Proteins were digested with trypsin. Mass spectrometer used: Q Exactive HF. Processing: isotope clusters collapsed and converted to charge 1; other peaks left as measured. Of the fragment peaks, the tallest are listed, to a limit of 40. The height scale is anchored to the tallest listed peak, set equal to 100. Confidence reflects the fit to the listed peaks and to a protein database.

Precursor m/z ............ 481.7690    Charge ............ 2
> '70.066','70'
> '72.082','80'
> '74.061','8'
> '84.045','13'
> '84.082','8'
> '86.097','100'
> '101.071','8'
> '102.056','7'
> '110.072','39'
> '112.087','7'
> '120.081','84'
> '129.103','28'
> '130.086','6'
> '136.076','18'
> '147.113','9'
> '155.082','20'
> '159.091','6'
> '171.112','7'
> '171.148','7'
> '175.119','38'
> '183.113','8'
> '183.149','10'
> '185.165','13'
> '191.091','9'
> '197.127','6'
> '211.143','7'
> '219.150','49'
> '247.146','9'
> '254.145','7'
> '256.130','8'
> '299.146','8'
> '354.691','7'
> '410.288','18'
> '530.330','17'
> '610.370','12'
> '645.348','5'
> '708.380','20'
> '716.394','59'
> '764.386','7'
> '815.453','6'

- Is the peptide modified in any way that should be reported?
  No, there is none to report.

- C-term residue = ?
  Residue: arginine (R).

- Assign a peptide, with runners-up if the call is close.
  FVADLLER
Estimated probability: 99%
Next best: none

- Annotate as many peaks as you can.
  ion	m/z
y1	175.119
y4	530.330
y5	645.348
y6	716.394
y7	815.453
b2	247.146
a2	219.150
VA internal	171.112
immonium V	72.082
immonium E-H2O	84.045
immonium L/I	86.097
immonium E	102.056
immonium R-NH3	112.087
immonium F	120.081

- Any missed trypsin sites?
  None were missed.

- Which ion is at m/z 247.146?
  The annotation at m/z 247.146 is b2, which stands for the first 2 residues (FV), charge 1+.

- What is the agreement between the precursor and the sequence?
  Referenced to the computed m/z of 481.7689, the error is +0.2 ppm.

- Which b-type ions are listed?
  b2.